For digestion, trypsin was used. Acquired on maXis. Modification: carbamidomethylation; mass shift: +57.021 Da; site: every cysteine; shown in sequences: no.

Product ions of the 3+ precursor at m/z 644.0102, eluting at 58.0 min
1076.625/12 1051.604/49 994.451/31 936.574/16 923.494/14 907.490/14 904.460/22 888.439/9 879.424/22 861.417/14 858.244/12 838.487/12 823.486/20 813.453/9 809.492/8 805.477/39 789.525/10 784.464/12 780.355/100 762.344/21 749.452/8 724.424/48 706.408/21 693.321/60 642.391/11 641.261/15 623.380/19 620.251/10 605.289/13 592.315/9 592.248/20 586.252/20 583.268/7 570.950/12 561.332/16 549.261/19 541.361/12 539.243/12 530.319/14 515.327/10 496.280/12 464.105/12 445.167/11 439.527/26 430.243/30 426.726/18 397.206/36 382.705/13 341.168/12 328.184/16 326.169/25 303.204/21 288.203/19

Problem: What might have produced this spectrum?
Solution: APLDLITVLDVSGSMDGVK [99%]

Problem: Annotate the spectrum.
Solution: 303.204 is y3; 326.169 is int. PLD; 328.184 is int. VLD; 397.206 is b4; 549.261 is y5; 623.380 is b6; 693.321 is y7; 706.408 is b7-H2O; 724.424 is b7; 762.344 is y8-H2O; 780.355 is y8; 805.477 is b8-H2O; 823.486 is b8; 861.417 is y9-H2O; 879.424 is y9; 936.574 is b9; 994.451 is y10; 1051.604 is b10

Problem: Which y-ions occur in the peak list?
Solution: y3, y5, y7, y8, y9 and y10.

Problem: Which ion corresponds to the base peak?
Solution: The identity of the m/z 780.355 peak is y8: the last 8 residues (SGSMDGVK), charge 1+.

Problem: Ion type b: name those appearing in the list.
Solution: b4, b6, b7, b8, b9 and b10.

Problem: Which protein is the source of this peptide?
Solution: (thale cress) hypothetical protein (AT9943_LOCUS644, A0A7G2DR37), residues 2129 to 2147 (not unique: other genes encoding it, 1).